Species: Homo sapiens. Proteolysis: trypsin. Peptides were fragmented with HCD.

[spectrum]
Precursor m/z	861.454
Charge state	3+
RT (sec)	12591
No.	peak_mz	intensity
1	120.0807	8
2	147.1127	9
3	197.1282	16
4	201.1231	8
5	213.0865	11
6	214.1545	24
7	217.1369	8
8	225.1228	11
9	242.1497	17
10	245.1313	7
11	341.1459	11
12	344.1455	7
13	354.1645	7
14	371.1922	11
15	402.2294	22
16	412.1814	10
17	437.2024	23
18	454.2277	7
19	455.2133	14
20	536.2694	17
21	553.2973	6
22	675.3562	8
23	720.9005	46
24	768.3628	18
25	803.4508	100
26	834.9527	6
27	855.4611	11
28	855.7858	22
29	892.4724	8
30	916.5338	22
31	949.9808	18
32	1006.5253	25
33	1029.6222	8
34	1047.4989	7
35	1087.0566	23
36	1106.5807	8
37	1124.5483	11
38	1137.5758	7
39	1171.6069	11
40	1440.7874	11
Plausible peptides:
1. QLETVLDDLDPENALLPAGFRQK | 99%
Modified residues: none | Formula: C114H184N30O38 | Monoisotopic mass: 2581.3388 Da | Matched intensity: 72% | Neutral mass: 2581.340 Da | Residues the ladder does not order: Q1-L2, T4-V5, L9-D10, P11-A14, P17-Q22
Fragment matches: 147.1127 y1, 803.4508 y7, 402.2294 y7++, 916.5338 y8, 1029.6222 y9, 1440.7874 y13, 720.9005 y13++, 834.9527 y15++, 892.4724 y16++, 949.9808 y17++, 1006.5253 y18++, 1106.5807 y20++, 242.1497 b2, 371.1922 b3, 225.1228 b2-NH3, 354.1645 b3-NH3, 454.2277 b4-H2O, 455.2133 b4-NH3, 553.2973 b5-H2O, 1124.5483 b10-H2O, 214.1545 a2, 201.1231 int(TV), 213.0865 int(DP), 341.1459 int(PEN), 344.1455 int(LDD), 412.1814 int(PENA), 120.0807 imm(F)